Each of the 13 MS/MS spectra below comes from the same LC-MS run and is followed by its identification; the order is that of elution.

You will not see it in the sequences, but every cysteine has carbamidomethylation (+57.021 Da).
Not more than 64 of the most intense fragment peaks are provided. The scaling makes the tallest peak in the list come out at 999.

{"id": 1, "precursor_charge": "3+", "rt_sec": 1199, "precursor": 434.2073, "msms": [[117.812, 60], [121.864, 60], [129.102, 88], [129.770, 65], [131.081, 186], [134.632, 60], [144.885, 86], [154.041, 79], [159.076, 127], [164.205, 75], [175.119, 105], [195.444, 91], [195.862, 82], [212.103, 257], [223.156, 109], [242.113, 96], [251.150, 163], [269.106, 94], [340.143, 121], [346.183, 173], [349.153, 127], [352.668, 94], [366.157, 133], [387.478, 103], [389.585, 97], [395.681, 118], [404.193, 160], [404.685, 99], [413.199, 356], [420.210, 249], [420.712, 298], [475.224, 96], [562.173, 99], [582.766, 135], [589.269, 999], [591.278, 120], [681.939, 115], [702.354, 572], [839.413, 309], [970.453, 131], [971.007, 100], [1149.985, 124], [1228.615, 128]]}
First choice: TGTAMHINENGR, probability 0.99
Monoisotopic mass: 1299.5990 Da; Mass error: +0.8 ppm; Neutral mass: 1299.600 Da
Peak labels: 131.08 a2, 159.08 b2, 175.12 y1, 223.16 internal HI-CO, 242.11 b3-H2O, 251.15 internal HI, 269.11 internal MH, 340.14 internal AMH, 346.18 y3, 420.21 y7(2+), 475.22 y4, 589.27 y5, 591.28 y11-H2O(2+), 702.35 y6, 839.41 y7, 970.45 y8

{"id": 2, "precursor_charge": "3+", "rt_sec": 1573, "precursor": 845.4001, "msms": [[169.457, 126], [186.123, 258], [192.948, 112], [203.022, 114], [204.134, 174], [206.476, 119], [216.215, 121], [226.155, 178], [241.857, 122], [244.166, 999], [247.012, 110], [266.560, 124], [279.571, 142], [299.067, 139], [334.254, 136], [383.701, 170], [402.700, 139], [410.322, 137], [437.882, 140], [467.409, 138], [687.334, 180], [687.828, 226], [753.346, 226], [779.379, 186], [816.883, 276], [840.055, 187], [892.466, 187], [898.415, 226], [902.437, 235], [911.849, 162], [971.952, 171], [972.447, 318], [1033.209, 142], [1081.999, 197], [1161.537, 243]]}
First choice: GGVGKDHQIGTGHEMQYFYGQPK, probability 0.90
Monoisotopic mass: 2533.1808 Da; Mass error: -0.9 ppm; Neutral mass: 2533.178 Da
Peak labels: 186.12 a3, 226.16 y2-H2O, 244.17 y2, 687.33 b14(2+), 779.38 b8, 816.88 b16(2+), 892.47 b9, 898.42 b17(2+), 902.44 y7, 971.95 b18(2+), 972.45 b18(2+)+i, 1082.00 b20(2+), 1161.54 y9

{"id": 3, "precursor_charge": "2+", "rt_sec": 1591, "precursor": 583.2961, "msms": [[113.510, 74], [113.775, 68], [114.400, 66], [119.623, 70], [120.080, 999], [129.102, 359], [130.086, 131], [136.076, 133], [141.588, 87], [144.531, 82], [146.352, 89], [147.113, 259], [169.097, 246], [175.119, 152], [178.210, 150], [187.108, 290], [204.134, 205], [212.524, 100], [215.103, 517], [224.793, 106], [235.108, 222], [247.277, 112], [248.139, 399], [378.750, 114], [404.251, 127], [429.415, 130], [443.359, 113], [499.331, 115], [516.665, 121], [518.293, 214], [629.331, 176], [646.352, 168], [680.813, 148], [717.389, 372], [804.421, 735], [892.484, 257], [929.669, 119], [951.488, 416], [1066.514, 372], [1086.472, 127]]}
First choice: VDFSAQNSIGK, probability 0.99
Monoisotopic mass: 1164.5775 Da; Mass error: +0.1 ppm; Neutral mass: 1164.578 Da
Peak labels: 120.08 immonium F, 129.10 y1-H2O, 130.09 y1-NH3, 147.11 y1, 187.11 a2, 204.13 y2, 215.10 b2, 235.11 internal FS, 404.25 y4, 518.29 y5, 629.33 y6-NH3, 646.35 y6, 717.39 y7, 804.42 y8, 951.49 y9, 1066.51 y10

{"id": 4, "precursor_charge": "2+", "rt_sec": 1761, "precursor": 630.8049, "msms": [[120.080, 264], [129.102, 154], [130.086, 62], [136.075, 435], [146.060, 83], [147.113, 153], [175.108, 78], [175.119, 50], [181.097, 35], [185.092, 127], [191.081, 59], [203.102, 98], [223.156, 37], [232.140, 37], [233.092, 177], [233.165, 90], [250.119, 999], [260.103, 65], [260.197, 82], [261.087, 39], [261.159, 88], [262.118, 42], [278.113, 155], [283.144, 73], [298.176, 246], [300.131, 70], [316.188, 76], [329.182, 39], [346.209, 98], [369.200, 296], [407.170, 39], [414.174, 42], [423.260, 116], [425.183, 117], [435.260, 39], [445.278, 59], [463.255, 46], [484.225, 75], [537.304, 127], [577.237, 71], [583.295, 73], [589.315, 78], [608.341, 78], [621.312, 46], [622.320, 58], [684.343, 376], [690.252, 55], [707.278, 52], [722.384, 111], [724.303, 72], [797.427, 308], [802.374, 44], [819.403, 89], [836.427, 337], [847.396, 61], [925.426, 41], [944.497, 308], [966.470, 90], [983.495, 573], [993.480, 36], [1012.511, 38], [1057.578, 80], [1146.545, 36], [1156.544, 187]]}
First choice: NYFNNANYIK, probability 0.99
Monoisotopic mass: 1259.5935 Da; Mass error: +1.4 ppm; Neutral mass: 1259.595 Da
Peak labels: 120.08 immonium F, 129.10 y1-H2O, 130.09 y1-NH3, 136.08 immonium Y, 147.11 y1, 250.12 a2, 260.10 b2-H2O, 260.20 y2, 261.09 b2-NH3, 262.12 internal FN, 278.11 b2, 300.13 internal NNA, 407.17 b3-H2O, 414.17 internal NNAN, 423.26 y3, 425.18 b3, 537.30 y4, 608.34 y5, 707.28 b6-NH3, 722.38 y6, 724.30 b6, 819.40 y7-NH3, 836.43 y7, 966.47 y8-NH3, 983.50 y8

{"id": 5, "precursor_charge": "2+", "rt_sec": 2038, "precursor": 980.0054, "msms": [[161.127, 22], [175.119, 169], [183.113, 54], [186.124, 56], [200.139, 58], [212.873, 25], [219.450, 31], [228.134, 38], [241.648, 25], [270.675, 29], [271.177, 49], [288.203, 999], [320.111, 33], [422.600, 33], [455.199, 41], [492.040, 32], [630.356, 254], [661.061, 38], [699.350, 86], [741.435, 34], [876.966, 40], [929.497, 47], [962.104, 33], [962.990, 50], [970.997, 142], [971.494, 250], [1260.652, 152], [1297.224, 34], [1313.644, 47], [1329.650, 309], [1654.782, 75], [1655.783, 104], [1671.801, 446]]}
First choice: QVSGGGGRPSFAIDNLDIR, probability 0.90
Monoisotopic mass: 1957.9970 Da; Mass error: -0.4 ppm; Neutral mass: 1957.996 Da
Peak labels: 175.12 y1, 200.14 a2, 228.13 b2, 271.18 y2-NH3, 288.20 y2, 630.36 y5, 699.35 b8, 929.50 y8, 971.00 parent-H2O(2+), 971.49 parent-NH3(2+), 1260.65 y11, 1329.65 b14, 1654.78 b17-NH3, 1655.78 b17-NH3+i, 1671.80 b17

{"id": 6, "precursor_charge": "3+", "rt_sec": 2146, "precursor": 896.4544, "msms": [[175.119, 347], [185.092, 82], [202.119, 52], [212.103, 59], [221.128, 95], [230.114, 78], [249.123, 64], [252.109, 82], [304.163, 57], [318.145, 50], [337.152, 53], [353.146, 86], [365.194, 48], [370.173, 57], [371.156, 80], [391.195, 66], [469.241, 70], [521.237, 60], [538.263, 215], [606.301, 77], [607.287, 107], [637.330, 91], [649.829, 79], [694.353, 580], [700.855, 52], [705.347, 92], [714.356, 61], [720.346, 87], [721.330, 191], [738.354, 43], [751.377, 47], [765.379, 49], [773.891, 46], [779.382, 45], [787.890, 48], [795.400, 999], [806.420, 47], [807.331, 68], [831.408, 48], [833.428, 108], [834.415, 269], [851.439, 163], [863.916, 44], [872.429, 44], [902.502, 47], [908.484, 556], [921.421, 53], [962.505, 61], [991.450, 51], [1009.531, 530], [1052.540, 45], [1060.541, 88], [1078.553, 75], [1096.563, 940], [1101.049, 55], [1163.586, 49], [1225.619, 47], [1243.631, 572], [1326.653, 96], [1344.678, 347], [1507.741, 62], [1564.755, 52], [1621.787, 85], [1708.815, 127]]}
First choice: QTGTVHNLKSGGYTFSTLTGVFTDR, probability 0.99
Monoisotopic mass: 2686.3351 Da; Mass error: +2.3 ppm; Neutral mass: 2686.341 Da
Peak labels: 175.12 y1, 202.12 a2, 212.10 b2-H2O, 221.13 internal TF-CO, 230.11 b2, 249.12 internal TF, 252.11 internal HN, 365.19 internal HNL, 370.17 b4-H2O, 371.16 b4-NH3, 391.20 y3, 469.24 b5-H2O, 521.24 y4-NH3, 538.26 y4, 606.30 b6-H2O, 607.29 b6-NH3, 637.33 y5, 694.35 y6, 714.36 b14-NH3(2+), 720.35 b7-H2O, 721.33 b7-NH3, 738.35 b7, 787.89 b15-NH3(2+), 795.40 y7, 833.43 b8-H2O, 834.42 b8-NH3, 851.44 b8, 908.48 y8, 962.51 b9-NH3, 1009.53 y9, 1078.55 y10-H2O, 1096.56 y10, 1101.05 y20(2+), 1163.59 b12-NH3, 1225.62 y11-H2O, 1243.63 y11, 1326.65 b13-NH3, 1344.68 y12, 1507.74 y13, 1564.76 y14, 1621.79 y15, 1708.82 y16

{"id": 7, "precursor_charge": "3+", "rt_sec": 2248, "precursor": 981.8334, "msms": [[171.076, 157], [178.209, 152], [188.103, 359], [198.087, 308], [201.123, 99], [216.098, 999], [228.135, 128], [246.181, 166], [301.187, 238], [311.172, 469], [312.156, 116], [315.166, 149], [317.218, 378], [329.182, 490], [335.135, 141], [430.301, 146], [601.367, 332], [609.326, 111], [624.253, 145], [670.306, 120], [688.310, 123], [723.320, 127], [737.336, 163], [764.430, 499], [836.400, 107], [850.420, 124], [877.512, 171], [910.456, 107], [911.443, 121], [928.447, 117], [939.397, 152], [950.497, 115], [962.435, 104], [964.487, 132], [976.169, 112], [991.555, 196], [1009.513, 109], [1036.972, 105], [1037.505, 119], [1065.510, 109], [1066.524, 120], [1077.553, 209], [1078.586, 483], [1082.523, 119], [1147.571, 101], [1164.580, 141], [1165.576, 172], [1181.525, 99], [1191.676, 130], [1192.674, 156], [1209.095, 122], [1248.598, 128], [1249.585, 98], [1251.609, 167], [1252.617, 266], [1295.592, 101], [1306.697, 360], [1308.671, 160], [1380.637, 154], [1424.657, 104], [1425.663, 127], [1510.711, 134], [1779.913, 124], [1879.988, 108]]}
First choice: NTLLSFDHHVTDEKDLSNLYGNIAVK, probability 0.99
Monoisotopic mass: 2942.4774 Da; Mass error: +0.3 ppm; Neutral mass: 2942.478 Da
Peak labels: 188.10 a2, 198.09 b2-H2O, 201.12 internal LS, 216.10 b2, 228.14 internal NL, 246.18 y2, 301.19 y6(2+), 311.17 b3-H2O, 312.16 b3-NH3, 315.17 internal LSN, 317.22 y3, 329.18 b3, 335.14 internal YGN, 430.30 y4, 601.37 y6, 764.43 y7, 877.51 y8, 928.45 b8, 991.56 y9, 1065.51 b9, 1078.59 y10, 1164.58 b10, 1165.58 b10+i, 1191.68 y11, 1192.67 y11+i, 1248.60 b11-NH3, 1251.61 y22(2+), 1306.70 y12, 1779.91 y16

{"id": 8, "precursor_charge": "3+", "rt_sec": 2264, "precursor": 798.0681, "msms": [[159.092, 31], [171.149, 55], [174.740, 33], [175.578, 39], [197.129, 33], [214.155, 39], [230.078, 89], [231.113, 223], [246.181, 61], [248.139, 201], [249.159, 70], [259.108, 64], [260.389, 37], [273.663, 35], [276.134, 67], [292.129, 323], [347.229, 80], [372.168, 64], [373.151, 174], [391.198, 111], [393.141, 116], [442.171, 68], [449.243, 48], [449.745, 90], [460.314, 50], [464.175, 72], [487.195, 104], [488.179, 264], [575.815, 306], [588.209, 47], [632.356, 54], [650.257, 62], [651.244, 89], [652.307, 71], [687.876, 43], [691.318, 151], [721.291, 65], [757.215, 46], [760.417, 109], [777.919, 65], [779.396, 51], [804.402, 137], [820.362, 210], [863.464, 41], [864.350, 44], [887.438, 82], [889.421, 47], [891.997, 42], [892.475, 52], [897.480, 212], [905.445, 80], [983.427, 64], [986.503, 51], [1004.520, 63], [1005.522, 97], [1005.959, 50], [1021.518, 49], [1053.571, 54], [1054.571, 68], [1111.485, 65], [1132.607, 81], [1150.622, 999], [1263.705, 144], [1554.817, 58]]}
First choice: QFNDYAVYQLPGVHNADITVK, probability 0.99
Monoisotopic mass: 2391.1859 Da; Mass error: -1.4 ppm; Neutral mass: 2391.182 Da
Peak labels: 230.08 internal ND, 246.18 y2, 248.14 a2, 259.11 b2-NH3, 276.13 b2, 292.13 internal YQ, 347.23 y3, 372.17 b3-H2O, 373.15 b3-NH3, 391.20 internal VYQ, 393.14 internal NDY, 449.24 y8(2+), 460.31 y4, 464.18 internal NDYA, 487.20 b4-H2O, 488.18 b4-NH3, 575.82 y11(2+), 632.36 y12(2+), 650.26 b5-H2O, 651.24 b5-NH3, 687.88 y13-NH3(2+), 721.29 b6-H2O, 760.42 y7, 777.92 y14(2+), 820.36 b7-H2O, 897.48 y8, 983.43 b8-H2O, 1053.57 y10, 1054.57 y10+i, 1111.49 b9-H2O, 1132.61 y11-H2O, 1150.62 y11, 1263.71 y12, 1554.82 y14

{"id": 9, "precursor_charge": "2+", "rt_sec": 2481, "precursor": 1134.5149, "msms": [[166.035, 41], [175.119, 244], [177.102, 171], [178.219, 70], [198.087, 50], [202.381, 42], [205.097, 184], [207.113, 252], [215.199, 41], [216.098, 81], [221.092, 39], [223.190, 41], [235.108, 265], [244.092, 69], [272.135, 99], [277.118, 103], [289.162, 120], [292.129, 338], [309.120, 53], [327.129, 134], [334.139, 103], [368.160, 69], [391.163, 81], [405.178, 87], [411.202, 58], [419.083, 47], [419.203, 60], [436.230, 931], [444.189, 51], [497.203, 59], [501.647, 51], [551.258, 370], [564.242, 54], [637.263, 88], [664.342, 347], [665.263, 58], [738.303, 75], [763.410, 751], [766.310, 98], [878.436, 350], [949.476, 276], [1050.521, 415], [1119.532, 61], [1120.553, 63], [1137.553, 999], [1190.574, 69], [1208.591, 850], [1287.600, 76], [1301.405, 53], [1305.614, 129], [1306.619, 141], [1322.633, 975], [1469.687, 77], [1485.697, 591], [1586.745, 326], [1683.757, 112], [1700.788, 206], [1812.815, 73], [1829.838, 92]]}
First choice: AYGFENTYNASTADVLDFNR, probability 0.99
Monoisotopic mass: 2267.0131 Da; Mass error: +1.0 ppm; Neutral mass: 2267.015 Da
Peak labels: 175.12 y1, 177.10 internal GF-CO, 198.09 internal NT-H2O, 205.10 internal GF, 207.11 a2, 216.10 internal NT, 221.09 internal YG, 235.11 b2, 244.09 internal EN, 272.14 y2-NH3, 277.12 internal FE, 289.16 y2, 292.13 b3, 334.14 internal GFE, 368.16 internal YGF, 391.16 internal FEN, 419.20 y3-NH3, 436.23 y3, 497.20 internal YGFE, 551.26 y4, 664.34 y5, 665.26 b6-NH3, 763.41 y6, 766.31 b7-NH3, 878.44 y7, 949.48 y8, 1050.52 y9, 1137.55 y10, 1190.57 y11-H2O, 1208.59 y11, 1305.61 y12-NH3, 1306.62 y12-NH3+i, 1322.63 y12, 1485.70 y13, 1586.75 y14, 1683.76 y15-NH3, 1700.79 y15, 1812.82 y16-NH3, 1829.84 y16

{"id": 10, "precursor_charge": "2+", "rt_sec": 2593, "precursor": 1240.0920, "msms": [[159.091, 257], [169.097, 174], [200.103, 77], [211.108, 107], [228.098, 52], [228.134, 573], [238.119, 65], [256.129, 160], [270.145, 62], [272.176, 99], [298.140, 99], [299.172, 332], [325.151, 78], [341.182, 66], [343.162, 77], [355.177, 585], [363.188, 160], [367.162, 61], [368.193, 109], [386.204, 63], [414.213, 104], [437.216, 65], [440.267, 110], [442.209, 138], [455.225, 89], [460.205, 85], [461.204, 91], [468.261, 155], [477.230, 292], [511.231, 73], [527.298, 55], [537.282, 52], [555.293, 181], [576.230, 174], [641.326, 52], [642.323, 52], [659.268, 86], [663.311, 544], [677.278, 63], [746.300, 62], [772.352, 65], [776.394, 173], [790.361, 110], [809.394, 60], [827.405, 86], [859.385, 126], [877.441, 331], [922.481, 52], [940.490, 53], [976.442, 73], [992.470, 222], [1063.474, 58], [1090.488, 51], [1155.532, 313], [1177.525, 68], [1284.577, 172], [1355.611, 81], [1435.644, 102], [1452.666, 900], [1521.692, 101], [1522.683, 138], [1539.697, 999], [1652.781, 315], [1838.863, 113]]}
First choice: VQASSPAWISPAEYDTLWNSEK, probability 0.99
Monoisotopic mass: 2478.1703 Da; Mass error: -0.4 ppm; Neutral mass: 2478.169 Da
Peak labels: 159.09 immonium W, 169.10 internal PA, 200.10 internal QA, 211.11 b2-NH3, 228.13 b2, 238.12 internal SPA-H2O, 256.13 internal SPA, 298.14 internal PAE, 299.17 b3, 343.16 internal ASSP, 355.18 internal PAW, 363.19 y3, 368.19 b4-H2O, 386.20 b4, 414.21 internal LWN, 442.21 internal SPAW, 455.23 b5-H2O, 460.21 y4-NH3, 461.20 internal PAEY, 468.26 internal PAWI, 477.23 y4, 555.29 internal PAWIS, 576.23 internal PAEYD, 641.33 b7, 663.31 y5, 677.28 internal PAEYDT, 776.39 y6, 809.39 b8-H2O, 827.41 b8, 877.44 y7, 922.48 b9-H2O, 940.49 b9, 992.47 y8, 1155.53 y9, 1284.58 y10, 1355.61 y11, 1435.64 y12-NH3, 1452.67 y12, 1521.69 y13-H2O, 1522.68 y13-NH3, 1539.70 y13, 1652.78 y14, 1838.86 y15

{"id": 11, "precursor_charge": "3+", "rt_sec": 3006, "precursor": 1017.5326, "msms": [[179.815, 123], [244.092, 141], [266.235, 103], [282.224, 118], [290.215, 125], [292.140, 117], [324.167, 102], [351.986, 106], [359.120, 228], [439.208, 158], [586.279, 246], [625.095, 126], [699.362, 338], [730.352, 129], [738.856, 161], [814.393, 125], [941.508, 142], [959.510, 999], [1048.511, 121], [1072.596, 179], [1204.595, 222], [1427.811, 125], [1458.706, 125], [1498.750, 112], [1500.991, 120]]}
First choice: NEDFGKPFIGVANSFIEIIPGHFFLNK, probability 0.90
Monoisotopic mass: 3049.5702 Da; Mass error: +1.9 ppm; Neutral mass: 3049.576 Da
Peak labels: 244.09 b2, 292.14 internal PGH, 359.12 b3, 439.21 internal PGHF, 586.28 internal PGHFF, 699.36 internal PGHFFL, 730.35 b14-NH3(2+), 738.86 b14(2+), 959.51 y8, 1048.51 b9, 1072.60 y9, 1204.60 b11, 1427.81 y12, 1458.71 b14-H2O

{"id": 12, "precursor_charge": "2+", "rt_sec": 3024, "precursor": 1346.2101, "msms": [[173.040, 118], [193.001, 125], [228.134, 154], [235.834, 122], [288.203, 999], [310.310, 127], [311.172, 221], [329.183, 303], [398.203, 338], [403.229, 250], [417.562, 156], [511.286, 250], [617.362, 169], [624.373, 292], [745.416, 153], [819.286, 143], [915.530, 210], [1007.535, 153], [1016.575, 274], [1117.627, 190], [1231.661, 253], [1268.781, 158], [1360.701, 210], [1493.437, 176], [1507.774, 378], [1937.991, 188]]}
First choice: ITNLSILSNDIFENTTGLQTIDIR, probability 0.90
Monoisotopic mass: 2690.4127 Da; Mass error: -2.6 ppm; Neutral mass: 2690.406 Da
Peak labels: 228.13 internal NL, 288.20 y2, 311.17 b3-H2O, 329.18 b3, 403.23 y3, 511.29 b5-H2O, 617.36 y5, 624.37 b6-H2O, 745.42 y6, 915.53 y8, 1016.58 y9, 1117.63 y10, 1231.66 y11, 1360.70 y12, 1507.77 y13

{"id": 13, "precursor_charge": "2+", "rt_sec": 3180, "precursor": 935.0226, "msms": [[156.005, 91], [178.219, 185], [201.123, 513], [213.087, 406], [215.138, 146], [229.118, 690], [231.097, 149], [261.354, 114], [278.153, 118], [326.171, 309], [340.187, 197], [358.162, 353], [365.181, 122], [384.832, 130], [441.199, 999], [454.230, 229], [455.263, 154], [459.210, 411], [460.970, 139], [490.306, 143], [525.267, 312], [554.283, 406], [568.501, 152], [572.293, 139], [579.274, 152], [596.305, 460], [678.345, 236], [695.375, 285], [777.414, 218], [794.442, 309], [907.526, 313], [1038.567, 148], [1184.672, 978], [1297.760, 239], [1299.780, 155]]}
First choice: DIETLLPIENAAVVIMK, probability 0.90
Monoisotopic mass: 1868.0329 Da; Mass error: -1.2 ppm; Neutral mass: 1868.031 Da
Peak labels: 201.12 a2, 213.09 internal ET-H2O, 215.14 internal TL, 229.12 b2, 231.10 internal ET, 278.15 y2, 340.19 internal PIE, 358.16 b3, 441.20 b4-H2O, 454.23 internal PIEN, 459.21 b4, 490.31 y4, 525.27 internal PIENA, 554.28 b5-H2O, 572.29 b5, 596.31 internal PIENAA, 1184.67 y11, 1297.76 y12

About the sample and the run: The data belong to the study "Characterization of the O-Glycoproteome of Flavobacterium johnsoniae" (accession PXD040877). The sample was taken from Flavobacterium johnsoniae UW101. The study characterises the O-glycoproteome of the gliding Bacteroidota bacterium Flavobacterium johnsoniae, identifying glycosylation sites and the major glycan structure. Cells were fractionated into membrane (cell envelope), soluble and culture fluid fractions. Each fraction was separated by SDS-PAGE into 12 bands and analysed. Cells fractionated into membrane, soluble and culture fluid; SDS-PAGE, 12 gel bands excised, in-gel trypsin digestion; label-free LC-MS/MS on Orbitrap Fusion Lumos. Sample conditions: strain: UW101; extract: SDS-PAGE gel bands, trypsin digest. Enzymatic digestion was performed using trypsin. Analysis was carried out on Orbitrap Fusion Lumos.